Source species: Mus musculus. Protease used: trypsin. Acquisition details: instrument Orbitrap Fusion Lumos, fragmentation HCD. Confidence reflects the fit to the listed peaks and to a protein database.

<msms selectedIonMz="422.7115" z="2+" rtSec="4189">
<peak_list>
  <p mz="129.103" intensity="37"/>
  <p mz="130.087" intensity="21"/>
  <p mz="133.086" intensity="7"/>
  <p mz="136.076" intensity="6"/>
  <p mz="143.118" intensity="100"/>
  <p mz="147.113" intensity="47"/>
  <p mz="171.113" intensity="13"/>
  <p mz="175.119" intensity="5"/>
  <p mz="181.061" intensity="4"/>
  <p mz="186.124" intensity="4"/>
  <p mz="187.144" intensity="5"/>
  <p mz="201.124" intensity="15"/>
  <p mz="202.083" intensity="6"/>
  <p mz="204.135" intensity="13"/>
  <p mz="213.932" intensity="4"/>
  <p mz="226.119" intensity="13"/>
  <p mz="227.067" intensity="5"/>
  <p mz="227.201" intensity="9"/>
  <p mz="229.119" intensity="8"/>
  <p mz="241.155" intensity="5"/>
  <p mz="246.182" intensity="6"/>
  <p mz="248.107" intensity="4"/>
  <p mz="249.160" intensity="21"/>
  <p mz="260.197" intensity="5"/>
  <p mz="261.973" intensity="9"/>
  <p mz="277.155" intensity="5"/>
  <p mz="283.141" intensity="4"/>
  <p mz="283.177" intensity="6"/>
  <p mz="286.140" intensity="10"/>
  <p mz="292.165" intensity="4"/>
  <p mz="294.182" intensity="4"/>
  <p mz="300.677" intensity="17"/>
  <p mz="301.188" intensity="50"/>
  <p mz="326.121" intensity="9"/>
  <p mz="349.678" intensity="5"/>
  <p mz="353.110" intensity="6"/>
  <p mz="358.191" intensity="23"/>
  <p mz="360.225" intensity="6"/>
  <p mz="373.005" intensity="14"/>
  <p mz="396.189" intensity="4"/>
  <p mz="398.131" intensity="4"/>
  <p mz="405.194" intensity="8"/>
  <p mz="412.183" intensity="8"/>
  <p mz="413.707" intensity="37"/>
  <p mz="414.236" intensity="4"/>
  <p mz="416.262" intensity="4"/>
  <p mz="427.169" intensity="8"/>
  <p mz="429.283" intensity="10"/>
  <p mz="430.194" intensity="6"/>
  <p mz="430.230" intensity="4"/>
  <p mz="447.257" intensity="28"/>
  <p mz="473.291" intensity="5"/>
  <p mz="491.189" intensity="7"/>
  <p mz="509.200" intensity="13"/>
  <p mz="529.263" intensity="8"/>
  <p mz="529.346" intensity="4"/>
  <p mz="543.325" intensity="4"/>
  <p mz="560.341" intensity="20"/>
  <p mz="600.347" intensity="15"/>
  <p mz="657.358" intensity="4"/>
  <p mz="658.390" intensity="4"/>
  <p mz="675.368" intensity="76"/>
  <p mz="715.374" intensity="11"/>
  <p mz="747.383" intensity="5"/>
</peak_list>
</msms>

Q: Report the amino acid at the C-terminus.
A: The residue is lysine (K).

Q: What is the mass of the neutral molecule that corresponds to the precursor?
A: Take the m/z, subtract 1.00728, multiply what remains by 2, and you get 843.408 Da.

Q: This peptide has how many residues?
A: It has 8 residues.

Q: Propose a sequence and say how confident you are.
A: EDGNKPGK
Conf.: 99%

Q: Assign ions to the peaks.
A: 301.188 y3; 147.113 y1; 413.707 p-H2O^2; 129.103 y1-H2O; 358.191 y7^2; 130.087 y1-NH3; 300.677 y6^2; 600.347 y6; 204.135 y2; 715.374 y7; 429.283 y4; 283.177 y3-H2O; 227.067 b2-H2O; 349.678 y7-NH3^2; 543.325 y5; 186.124 y2-H2O; 398.131 b4-H2O; 292.165 y6-NH3^2

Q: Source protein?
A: Immunoglobulin G-binding protein A (spa, P38507, Staphylococcus aureus), residues 337 to 344.

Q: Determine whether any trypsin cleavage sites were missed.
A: Missed sites: 0.